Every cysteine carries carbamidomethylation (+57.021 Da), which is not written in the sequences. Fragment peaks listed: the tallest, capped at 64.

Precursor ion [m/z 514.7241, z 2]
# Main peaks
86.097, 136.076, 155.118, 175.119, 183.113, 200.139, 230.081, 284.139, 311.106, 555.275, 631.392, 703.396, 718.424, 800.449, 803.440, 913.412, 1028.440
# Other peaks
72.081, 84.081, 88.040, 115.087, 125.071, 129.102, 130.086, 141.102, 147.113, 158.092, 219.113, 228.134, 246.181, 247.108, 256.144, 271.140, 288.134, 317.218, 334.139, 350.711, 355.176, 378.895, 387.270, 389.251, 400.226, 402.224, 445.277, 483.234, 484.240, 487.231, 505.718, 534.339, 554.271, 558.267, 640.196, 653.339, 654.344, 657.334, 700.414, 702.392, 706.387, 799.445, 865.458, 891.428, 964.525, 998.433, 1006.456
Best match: DGGSWDTLR, carrying a sodium ion in place of a proton (+21.982 Da) at an undetermined site
Match probability: 0.35
Measured neutral mass: 1027.434 Da
Fragment assignments:
ion	m/z
y1	175.119
y3	389.251
y8	913.412
b6	640.196
y1-NH3	158.092
a1	88.040
precursor-H2O^2	505.718
precursor	1028.440
immonium L/I	86.097

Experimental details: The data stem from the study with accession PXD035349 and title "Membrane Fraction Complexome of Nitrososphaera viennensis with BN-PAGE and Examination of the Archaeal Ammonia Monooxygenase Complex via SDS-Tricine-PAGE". Sample from Nitrososphaera viennensis EN76. Membrane fractions were isolated by ultracentrifugation, solubilised with DDM and separated by 3-12% BN-PAGE or 15% SDS-Tricine-PAGE. Gel bands were reduced, alkylated and digested with trypsin, chymotrypsin or GluC, then desalted on C18 StageTips. Analysis by nanoLC-MS/MS on a Q Exactive HF-X with HCD. The sample: strain: EN76; material: membrane fraction; medium: freshwater medium with ammonium chloride and pyruvate; setting: continuous bioreactor culture; extract: n-dodecyl-beta-D-maltoside solubilised membrane proteins, gel bands. Protease for the digest: trypsin. Fragments with a clear isotope pattern were recalculated as singly charged ions.